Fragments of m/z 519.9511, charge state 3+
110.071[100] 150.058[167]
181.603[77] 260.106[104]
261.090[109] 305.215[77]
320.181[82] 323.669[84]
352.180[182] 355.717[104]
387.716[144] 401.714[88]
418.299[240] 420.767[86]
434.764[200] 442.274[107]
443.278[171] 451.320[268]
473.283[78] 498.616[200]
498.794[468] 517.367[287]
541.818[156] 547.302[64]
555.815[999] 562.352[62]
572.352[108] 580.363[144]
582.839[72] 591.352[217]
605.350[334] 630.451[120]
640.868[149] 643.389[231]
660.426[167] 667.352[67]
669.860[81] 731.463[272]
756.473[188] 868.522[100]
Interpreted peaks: 110.071: imm(H), 150.058: y1, 260.106: y2-H2O, 261.090: y2-NH3, 305.215: intact tag, 418.299: b1, 434.764: b5++, 498.794: b6++, 547.302: b7-NH3++, 555.815: b7++, 605.350: b8++, 640.868: b9++, 660.426: b3, 731.463: b4, 868.522: b5
Sequence: [TMTpro]-ILEAHQNVAQM
Certainty: 0.99
Modifications: a TMTpro tag on the N-terminus; Elemental formula: C61[13C]7H113N17[15N]2O20S; Monoisotopic mass: 1556.8306 Da; Mass error: +0.6 ppm; Matched intensity: 51%; Neutral mass: 1556.831 Da; Residues whose order the peaks leave open: L2-E3

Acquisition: This sample is of Mus musculus origin. Protein cleavage by trypsin. Recorded with HCD fragmentation (instrument: Orbitrap Eclipse).